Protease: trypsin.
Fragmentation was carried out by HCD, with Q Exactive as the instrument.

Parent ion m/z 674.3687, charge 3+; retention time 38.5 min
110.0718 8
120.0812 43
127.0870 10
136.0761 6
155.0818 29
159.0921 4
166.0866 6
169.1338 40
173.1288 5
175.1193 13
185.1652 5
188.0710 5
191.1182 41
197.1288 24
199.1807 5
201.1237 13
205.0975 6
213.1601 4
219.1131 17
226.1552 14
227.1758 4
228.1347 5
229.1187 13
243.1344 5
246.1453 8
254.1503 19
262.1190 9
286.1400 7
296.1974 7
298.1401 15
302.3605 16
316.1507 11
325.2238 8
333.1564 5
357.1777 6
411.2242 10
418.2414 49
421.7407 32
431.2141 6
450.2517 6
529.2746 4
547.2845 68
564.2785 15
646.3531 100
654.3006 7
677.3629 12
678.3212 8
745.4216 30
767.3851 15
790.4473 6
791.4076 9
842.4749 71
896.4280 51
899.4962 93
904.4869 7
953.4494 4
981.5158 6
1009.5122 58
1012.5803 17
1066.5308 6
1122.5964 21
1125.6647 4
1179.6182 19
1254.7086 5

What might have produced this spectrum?
* AFNPSHLEIIGPVVEGSVR, secure, 99%

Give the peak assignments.
646.3531 is y6; 899.4962 is y9; 842.4749 is y8; 547.2845 is y5; 1009.5122 is b9; 896.4280 is b8; 418.2414 is y4; 120.0812 is imm(F); 191.1182 is a2; 169.1338 is int(PV-CO); 421.7407 is y8^2; 745.4216 is y7; 155.0818 is int(GP); 197.1288 is int(PV); 1122.5964 is b10; 1179.6182 is b11; 254.1503 is int(GPV); 219.1131 is b2; 1012.5803 is y10; 767.3851 is b7; 564.2785 is int(PSHLE); 175.1193 is y1; 229.1187 is int(VE); 201.1237 is int(VE-CO); 677.3629 is int(PSHLEI); 127.0870 is int(GP-CO); 262.1190 is int(FN); 110.0718 is imm(H); 286.1400 is int(VEG); 296.1974 is int(PVV); 654.3006 is b6; 981.5158 is a9; 450.2517 is y9^2; 1254.7086 is y12; 333.1564 is b3; 199.1807 is int(II-CO); 243.1344 is int(LE); 227.1758 is int(II); 529.2746 is y5-H2O; 1125.6647 is y11

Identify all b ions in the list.
b2, b3, b6, b7, b8, b9, b10 and b11.

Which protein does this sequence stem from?
2-oxoglutarate dehydrogenase E1 component (JBK99_07415, A0AAN5Q0B1), residues 323 to 341; the same sequence is also encoded elsewhere (other genes: 4).

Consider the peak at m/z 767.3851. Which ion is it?
The peak at m/z 767.3851 is b7: the first 7 residues (AFNPSHL), charge 1+.

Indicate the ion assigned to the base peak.
m/z 646.3531 is identified as y6, representing the last 6 residues (VEGSVR), charge 1+.